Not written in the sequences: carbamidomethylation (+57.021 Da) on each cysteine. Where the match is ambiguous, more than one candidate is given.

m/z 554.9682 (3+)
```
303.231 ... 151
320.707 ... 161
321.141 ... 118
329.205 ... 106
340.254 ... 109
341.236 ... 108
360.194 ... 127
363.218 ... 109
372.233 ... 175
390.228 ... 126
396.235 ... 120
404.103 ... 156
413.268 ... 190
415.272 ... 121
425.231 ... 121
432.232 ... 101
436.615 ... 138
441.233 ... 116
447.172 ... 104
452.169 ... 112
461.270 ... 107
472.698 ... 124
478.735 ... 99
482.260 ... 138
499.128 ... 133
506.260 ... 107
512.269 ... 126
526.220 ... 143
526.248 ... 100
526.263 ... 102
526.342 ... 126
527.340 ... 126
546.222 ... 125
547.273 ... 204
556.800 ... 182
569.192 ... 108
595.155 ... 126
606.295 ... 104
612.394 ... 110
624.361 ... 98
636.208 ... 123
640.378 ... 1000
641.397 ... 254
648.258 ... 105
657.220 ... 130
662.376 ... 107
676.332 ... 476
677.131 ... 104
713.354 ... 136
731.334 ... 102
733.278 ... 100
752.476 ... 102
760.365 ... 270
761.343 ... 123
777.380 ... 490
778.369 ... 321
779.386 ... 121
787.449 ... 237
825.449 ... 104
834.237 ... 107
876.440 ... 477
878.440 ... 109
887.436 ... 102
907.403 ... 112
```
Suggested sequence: none found

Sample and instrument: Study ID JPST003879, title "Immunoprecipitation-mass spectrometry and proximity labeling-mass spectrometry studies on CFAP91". Source species: Mus musculus. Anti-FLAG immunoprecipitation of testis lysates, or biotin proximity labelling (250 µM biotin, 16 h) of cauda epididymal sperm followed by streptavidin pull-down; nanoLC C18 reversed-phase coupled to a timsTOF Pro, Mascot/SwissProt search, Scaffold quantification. Conditions of this sample: method: nanoLC-MS/MS, timsTOF Pro. The proteins had been digested by trypsin.